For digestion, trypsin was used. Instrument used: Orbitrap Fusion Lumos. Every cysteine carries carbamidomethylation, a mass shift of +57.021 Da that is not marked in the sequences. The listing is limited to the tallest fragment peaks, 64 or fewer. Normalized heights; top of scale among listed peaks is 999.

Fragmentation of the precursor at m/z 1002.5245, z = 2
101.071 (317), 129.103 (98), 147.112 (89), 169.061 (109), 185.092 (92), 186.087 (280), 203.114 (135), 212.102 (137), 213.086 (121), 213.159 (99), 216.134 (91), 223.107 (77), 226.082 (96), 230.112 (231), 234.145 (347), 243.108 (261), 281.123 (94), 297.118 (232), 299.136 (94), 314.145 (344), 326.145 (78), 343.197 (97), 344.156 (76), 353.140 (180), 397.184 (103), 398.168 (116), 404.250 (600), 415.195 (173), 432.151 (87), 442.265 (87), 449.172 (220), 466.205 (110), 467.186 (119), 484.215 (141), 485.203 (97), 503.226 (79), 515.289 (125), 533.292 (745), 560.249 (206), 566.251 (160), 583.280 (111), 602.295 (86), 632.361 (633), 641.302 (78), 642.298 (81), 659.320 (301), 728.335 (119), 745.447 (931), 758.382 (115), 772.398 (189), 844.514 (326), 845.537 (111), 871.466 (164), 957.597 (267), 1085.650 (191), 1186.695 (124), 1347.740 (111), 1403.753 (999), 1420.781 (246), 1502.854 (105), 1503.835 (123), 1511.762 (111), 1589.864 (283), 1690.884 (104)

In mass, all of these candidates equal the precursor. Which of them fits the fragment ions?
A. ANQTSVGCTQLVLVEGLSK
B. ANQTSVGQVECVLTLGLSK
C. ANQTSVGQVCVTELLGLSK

Answer: A
Matched b and y ions per candidate: 16 for A, 10 for B and 10 for C.

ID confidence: high
Fragment annotation:
- y1, 147.112
- y2, 234.145
- y4, 404.250
- y5, 533.292
- y6, 632.361
- y7, 745.447
- y8, 844.514
- y9, 957.597
- y10, 1085.650
- y11, 1186.695
- y13, 1403.753
- y15, 1589.864
- y16, 1690.884
- b2, 186.087
- b3, 314.145
- b4, 415.195
- y1-H2O, 129.103
- y2-H2O, 216.134
- y5-H2O, 515.289
- b2-NH3, 169.061
- b3-NH3, 297.118
- b4-H2O, 397.184
- b4-NH3, 398.168
- b5-H2O, 484.215
- b5-NH3, 485.203
- b6-H2O, 583.280
- int. QT-H2O, 212.102
- int. LV, 213.159
- int. QT, 230.112
- int. NQ, 243.108
- int. NQT-H2O, 326.145
- int. TQL, 343.197
- int. NQT, 344.156
- int. TQLV, 442.265
- int. CTQL, 503.226
- imm Q, 101.071